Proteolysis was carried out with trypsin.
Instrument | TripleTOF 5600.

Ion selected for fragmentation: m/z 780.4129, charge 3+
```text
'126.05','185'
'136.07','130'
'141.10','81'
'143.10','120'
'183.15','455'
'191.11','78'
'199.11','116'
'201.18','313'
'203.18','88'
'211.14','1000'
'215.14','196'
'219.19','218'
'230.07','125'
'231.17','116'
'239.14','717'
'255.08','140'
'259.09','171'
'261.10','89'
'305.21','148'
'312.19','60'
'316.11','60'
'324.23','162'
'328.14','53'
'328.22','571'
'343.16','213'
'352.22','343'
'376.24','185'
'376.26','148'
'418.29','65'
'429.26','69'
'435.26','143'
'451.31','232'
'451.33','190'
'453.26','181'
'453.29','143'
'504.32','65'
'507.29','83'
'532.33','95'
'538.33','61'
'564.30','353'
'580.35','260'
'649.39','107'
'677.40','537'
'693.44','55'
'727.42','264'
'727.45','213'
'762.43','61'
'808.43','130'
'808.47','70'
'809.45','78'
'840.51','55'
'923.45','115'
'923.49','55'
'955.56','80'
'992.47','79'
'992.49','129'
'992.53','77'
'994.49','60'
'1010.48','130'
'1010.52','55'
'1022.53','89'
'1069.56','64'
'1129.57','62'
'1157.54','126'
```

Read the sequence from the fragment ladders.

The precursor at m/z 780.4129 with charge 3+ has a neutral mass of 2338.217 Da.

y series from the C-terminal end, starting value H2O + H+ (19.018):
y1 451.31: +432.29 = K(+304.21)
y2 580.35: +129.04 = E
y3 727.42: +147.07 = F
y4 840.51: +113.09 = L/I
y5 955.56: +115.05 = D
How far from the last y ion to MH+? 1383.66 = residues left unassigned

b ladder, starting at 1.007 for a proton, read from the N-terminus:
b1 376.24: +375.23 = A with the terminal +304.21
b2 507.29: +131.05 = M
b3 564.30: +57.01 = G
b4 677.40: +113.10 = L/I
b5 808.43: +131.03 = M
b6 923.45: +115.02 = perhaps D
b7 1010.48: +87.03 = S
b8 1157.54: +147.06 = F

Joining the ladders at b 1157.54 and y 955.56: 227.13 = a gap (could be A + R, or L/I + N, or Q + V, in either order)

These steps get as far as [iTRAQ8plex]-AMGLM<gap 115.02>SF<gap 227.13>DLFEK[iTRAQ8plex], leaving the gaps open. Mass does not tell L from I, so L stands for either.

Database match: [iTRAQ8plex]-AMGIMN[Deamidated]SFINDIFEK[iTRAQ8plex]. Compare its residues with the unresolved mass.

115.02 = N[Deamidated] (calculated 115.027)
227.13 = IN (calculated 227.127)
Its calculated mass is 2338.216 Da, and the precursor gives 2338.217.

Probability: 99%
Labelled peaks:
305.21: intact tag
376.24: b1
451.31: y1
507.29: b2
564.30: b3
580.35: y2
649.39: a4
677.40: b4
727.42: y3
808.43: b5
840.51: y4
923.45: b6
955.56: y5
992.49: b7-H2O
1010.48: b7
1069.56: y6
1157.54: b8